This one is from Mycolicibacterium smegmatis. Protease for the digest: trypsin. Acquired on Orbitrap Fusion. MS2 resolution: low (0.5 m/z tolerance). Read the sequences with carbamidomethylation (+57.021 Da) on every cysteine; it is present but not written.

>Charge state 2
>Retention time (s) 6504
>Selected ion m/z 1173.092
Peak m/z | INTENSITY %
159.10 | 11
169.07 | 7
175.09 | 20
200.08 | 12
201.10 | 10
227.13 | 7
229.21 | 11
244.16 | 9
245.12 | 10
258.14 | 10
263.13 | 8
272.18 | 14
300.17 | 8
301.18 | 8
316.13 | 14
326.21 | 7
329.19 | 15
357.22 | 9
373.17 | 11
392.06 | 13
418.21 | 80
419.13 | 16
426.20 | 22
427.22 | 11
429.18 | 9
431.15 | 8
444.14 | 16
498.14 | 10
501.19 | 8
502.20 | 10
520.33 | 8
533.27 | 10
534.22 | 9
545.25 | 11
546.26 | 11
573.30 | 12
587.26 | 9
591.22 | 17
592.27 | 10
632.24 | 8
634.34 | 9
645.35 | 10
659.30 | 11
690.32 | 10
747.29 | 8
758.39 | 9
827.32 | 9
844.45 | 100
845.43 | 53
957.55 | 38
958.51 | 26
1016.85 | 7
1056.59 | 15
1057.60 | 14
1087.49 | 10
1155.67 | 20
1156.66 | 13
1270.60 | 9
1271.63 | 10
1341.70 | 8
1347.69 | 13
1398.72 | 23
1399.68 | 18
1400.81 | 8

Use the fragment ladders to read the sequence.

The neutral mass of the precursor (m/z 1173.092, 2+) is 2344.169 Da.

Beginning at water plus a proton (19.018), read the y ions from the C-terminus:
y1 175.09: +156.07 = R
y3 418.21: +243.12 = possibly D + K/Q, or E + N, or G + W, or R + S (order not shown)
y4 533.27: +115.06 = D
y5 634.34: +101.07 = T
y6 747.29: +112.95 = L/I
y7 844.45: +97.16 = P
y8 957.55: +113.10 = L/I
y9 1056.59: +99.04 = V
y10 1155.67: +99.08 = V
y11 1270.60: +114.93 = D
y12 1341.70: +71.10 = A
y13 1398.72: +57.02 = G
Last y ion to whole peptide (MH+): 946.46 = a gap that this step does not resolve

The b series is read from the N-terminus and starts from a proton (1.007):
b? 200.08: +199.07 = possibly A + K/Q (order not shown)
b? 329.19: +129.11 = E
b? 444.14: +114.95 = D
b? 591.22: +147.08 = F
b? 690.32: +99.10 = V

Across the two ladders, b 690.32 to the complement of y 1398.72: 257.14 = possibly A + W, or C(+57.02) + P, or E + K/Q, or R + T (order not shown)

The steps fix <199.07>EDFV<257.14>GADVVLPLTD<243.12>R, where a mass stands for residues that they leave open. L = Leu or Ile.

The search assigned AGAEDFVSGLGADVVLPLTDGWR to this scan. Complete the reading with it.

199.07 = AGA (calculated 199.096)
257.14 = SGL (calculated 257.138)
243.12 = GW (calculated 243.101)
Its calculated mass is 2344.170 Da, and the precursor gives 2344.169.

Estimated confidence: confident
Peak labels: immonium W at 159.10, y1 at 175.09, b3 at 200.08, a4 at 301.18, b4 at 329.19, y3 at 418.21, y3 13C at 419.13, b5-H2O at 426.20, b5 at 444.14, y4 at 533.27, b6-H2O at 573.30, b6 at 591.22, y5 at 634.34, b7 at 690.32, y6 at 747.29, y7-NH3 at 827.32, y7 at 844.45, y7 13C at 845.43, y8 at 957.55, y8 13C at 958.51, y9 at 1056.59, y10 at 1155.67, y10 13C at 1156.66, y11 at 1270.60, b14-H2O at 1271.63, y12 at 1341.70, y13 at 1398.72, y13 13C at 1399.68